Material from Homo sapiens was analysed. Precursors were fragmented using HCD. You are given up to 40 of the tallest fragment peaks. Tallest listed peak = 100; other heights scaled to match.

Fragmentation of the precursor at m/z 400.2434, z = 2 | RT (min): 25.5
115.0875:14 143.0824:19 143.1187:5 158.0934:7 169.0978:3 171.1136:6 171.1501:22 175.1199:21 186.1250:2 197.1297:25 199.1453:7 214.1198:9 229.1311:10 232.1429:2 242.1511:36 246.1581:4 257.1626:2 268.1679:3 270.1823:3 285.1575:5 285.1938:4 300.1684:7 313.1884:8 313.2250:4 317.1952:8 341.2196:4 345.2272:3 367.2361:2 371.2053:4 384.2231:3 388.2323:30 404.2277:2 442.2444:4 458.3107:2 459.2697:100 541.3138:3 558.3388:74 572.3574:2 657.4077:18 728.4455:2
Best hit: AAVVAAAAR
Match confidence: high, 99%
Matched intensity: 89% | Protein: Pseudouridylate synthase TRUB1 (TRUB1, Q8WWH5) | Protein positions: 41-49 | Protein's organism: Homo sapiens | Observed mass: 798.472 Da | Order not shown by the fragments: none
Identified fragments: 115.0875 -> a2, 143.0824 -> b2, 143.1187 -> AV-CO internal, 158.0934 -> y1-NH3, 171.1136 -> AV internal, 171.1501 -> VV-CO internal, 175.1199 -> y1, 199.1453 -> VV internal, 214.1198 -> AAA internal, 229.1311 -> y2-NH3, 242.1511 -> b3, 246.1581 -> y2, 270.1823 -> AVV internal, 285.1575 -> AAAA internal, 300.1684 -> y3-NH3, 313.1884 -> VAAA internal, 313.2250 -> a4, 317.1952 -> y3, 341.2196 -> b4, 371.2053 -> y4-NH3, 388.2323 -> y4, 442.2444 -> y5-NH3, 459.2697 -> y5, 541.3138 -> y6-NH3, 558.3388 -> y6, 657.4077 -> y7, 728.4455 -> y8